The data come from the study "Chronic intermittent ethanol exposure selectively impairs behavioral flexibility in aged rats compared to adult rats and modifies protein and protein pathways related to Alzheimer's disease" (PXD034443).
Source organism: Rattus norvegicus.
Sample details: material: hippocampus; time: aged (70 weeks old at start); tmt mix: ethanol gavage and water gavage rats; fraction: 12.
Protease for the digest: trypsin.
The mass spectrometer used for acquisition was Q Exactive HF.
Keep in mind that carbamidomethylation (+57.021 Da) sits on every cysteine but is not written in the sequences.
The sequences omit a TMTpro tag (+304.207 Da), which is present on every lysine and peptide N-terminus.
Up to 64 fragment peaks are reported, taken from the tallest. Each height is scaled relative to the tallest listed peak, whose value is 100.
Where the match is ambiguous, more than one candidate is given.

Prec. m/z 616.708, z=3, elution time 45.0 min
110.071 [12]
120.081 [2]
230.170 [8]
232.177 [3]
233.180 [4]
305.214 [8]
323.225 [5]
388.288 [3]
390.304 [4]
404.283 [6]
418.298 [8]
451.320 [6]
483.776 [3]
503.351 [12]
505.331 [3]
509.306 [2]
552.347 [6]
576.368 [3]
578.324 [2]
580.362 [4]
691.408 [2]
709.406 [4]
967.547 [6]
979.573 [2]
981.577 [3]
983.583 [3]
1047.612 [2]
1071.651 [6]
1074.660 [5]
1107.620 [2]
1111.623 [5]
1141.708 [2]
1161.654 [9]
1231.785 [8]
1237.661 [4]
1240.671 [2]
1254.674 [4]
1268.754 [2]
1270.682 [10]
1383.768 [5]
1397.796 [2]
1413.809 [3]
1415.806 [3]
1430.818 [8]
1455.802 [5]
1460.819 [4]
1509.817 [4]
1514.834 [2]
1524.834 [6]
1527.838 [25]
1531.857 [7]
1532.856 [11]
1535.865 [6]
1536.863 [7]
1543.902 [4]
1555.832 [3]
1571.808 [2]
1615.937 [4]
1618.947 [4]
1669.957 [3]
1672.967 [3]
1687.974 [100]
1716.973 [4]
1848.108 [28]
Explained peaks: 1848.108 = parent, 305.214 = intact tag, 1430.818 = y7, 418.298 = b1, 451.320 = y1, 390.304 = a1, 709.406 = y3, 580.362 = y2, 576.368 = b3, 505.331 = b2, 1397.796 = b7, 1268.754 = b6, 1141.708 = y4
Putative peptide: ISAMKEEK (90%)
Formula: C63[13C]21H145N13[15N]6O23S
Calculated mass: 1847.1008 Da
Cleavages seen: 7 of 7
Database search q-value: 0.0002
Residues whose order the peaks leave open: none